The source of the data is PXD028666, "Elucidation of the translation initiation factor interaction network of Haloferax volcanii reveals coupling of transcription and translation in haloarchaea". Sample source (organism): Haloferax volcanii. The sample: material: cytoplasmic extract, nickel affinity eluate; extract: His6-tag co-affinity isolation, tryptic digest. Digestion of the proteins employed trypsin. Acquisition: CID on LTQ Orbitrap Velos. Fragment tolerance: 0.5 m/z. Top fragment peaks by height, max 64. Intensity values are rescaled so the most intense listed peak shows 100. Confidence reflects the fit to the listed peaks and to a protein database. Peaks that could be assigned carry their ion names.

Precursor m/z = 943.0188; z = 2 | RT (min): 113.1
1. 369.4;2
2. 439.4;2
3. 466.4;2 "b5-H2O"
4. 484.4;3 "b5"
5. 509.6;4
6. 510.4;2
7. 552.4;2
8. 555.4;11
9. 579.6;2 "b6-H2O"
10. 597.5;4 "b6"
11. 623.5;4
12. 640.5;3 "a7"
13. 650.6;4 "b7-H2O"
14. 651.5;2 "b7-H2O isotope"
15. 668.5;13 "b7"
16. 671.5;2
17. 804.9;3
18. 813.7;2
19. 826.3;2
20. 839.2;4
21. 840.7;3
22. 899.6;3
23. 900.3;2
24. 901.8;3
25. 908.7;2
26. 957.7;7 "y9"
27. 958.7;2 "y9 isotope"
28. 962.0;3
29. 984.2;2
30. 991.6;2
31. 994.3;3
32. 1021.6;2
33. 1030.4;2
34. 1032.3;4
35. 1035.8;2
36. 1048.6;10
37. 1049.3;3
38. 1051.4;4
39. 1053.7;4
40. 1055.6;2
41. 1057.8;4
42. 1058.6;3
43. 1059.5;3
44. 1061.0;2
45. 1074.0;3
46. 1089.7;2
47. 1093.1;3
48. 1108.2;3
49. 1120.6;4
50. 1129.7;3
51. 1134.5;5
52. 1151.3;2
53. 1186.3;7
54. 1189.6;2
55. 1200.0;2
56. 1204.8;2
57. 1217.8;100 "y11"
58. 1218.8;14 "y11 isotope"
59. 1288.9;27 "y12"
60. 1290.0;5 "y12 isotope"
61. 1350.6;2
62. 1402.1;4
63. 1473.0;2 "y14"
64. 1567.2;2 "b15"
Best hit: LIGEALAPYPDDLVVATK - 90%
Modified residues: none; Error: -0.7 ppm; Intensity explained: 56%; Bond coverage: 6 of 17; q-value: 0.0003